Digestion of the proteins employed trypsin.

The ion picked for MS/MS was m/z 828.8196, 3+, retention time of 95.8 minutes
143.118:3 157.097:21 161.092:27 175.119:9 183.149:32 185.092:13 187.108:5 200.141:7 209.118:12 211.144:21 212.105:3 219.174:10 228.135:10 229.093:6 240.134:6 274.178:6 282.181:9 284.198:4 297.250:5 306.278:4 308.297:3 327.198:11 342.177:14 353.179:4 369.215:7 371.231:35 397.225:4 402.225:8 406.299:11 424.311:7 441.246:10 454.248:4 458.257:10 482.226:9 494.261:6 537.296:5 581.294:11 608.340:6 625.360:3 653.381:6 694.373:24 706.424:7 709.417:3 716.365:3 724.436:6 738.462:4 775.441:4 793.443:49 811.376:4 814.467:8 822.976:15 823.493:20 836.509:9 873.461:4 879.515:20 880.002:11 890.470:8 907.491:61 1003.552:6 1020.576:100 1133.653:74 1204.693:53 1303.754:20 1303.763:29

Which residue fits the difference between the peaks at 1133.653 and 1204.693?
Observed 71.040, residue mass 71.037, matched to alanine (A).

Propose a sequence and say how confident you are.
SPPAEVLVNIIAVLNNLVVASPIAA [99%]

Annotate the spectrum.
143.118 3 n/a
157.097 21 a2
161.092 27 y2
175.119 9 n/a
183.149 32 int. PI-CO
185.092 13 b2
187.108 5 n/a
200.141 7 int. NI-CO
209.118 12 n/a
211.144 21 int. PI
212.105 3 n/a
219.174 10 n/a
228.135 10 int. NI
229.093 6 int. NN
240.134 6 n/a
274.178 6 y3
282.181 9 int. PIA
284.198 4 int. IAV
297.250 5 n/a
306.278 4 n/a
308.297 3 n/a
327.198 11 n/a
342.177 14 int. LNN
353.179 4 b4
369.215 7 int. ASPI
371.231 35 y4
397.225 4 n/a
402.225 8 n/a
406.299 11 n/a
424.311 7 n/a
441.246 10 int. VLNN
454.248 4 n/a
458.257 10 y5
482.226 9 b5
494.261 6 int. PPAEV
537.296 5 n/a
581.294 11 b6
608.340 6 n/a
625.360 3 n/a
653.381 6 n/a
694.373 24 b7
706.424 7 n/a
709.417 3 y8-H2O
716.365 3 n/a
724.436 6 n/a
738.462 4 n/a
775.441 4 b8-H2O
793.443 49 b8
811.376 4 n/a
814.467 8 n/a
822.976 15 n/a
823.493 20 n/a
836.509 9 n/a
873.461 4 n/a
879.515 20 n/a
880.002 11 n/a
890.470 8 b9-NH3
907.491 61 b9
1003.552 6 b10-NH3
1020.576 100 b10
1133.653 74 b11
1204.693 53 b12
1303.754 20 n/a
1303.763 29 b13

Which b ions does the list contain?
b2, b4, b5, b6, b7, b8, b9, b10, b11, b12 and b13.